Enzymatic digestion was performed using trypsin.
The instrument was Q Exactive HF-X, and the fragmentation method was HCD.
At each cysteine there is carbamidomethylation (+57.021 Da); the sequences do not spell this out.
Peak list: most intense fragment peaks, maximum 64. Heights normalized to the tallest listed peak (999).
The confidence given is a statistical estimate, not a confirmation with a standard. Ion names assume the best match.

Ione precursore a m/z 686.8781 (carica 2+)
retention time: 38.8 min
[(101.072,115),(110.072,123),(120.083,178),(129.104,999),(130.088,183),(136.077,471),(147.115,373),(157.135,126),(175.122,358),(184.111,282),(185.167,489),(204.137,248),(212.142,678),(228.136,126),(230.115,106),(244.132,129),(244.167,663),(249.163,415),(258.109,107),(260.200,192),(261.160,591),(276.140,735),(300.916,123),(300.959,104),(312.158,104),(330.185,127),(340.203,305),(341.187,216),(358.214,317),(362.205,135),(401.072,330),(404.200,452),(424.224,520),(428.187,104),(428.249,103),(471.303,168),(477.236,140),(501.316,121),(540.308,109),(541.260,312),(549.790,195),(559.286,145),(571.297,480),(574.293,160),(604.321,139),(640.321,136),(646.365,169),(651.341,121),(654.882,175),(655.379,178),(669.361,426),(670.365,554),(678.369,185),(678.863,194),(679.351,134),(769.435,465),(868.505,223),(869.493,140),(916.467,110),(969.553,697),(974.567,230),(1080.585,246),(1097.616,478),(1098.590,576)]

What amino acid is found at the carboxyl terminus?
Lysine, i.e. K.

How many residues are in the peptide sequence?
Length: 12 residues.

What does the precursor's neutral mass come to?
1371.742 Da, obtained as 2 × (m/z − 1.00728).

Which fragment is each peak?
y1 +K = 147.12; y2 +G = 204.14; y3 +G = 261.16; y4 +Y = 424.22; y5 +F = 571.30; y6 +V = 670.37; y7 +V = 769.44; y8 +V = 868.51; y9 +T = 969.55; y10 +Q = 1097.62; b2 +M(ox)K = 276.14; b3 +Q = 404.20; b5 +TV = 604.32; y1-18 = 129.10; y1-17 = 130.09; y3-17 = 244.13; y10-17 = 1080.59; y10-18(2+) = 540.31; b2-64 = 212.14; b3-64 = 340.20; precursor-64(2+) = 654.88; precursor-17(2+) = 678.37; internal QT = 230.12; internal KQT = 358.21; imm(Q) = 101.07; imm(F) = 120.08; imm(Y) = 136.08; precursor-64(2+) 13C = 655.38

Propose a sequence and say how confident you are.
1. M(ox)KQTVVVFYGGK [confident, 99%]

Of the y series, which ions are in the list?
y1, y2, y3, y4, y5, y6, y7, y8, y9 and y10.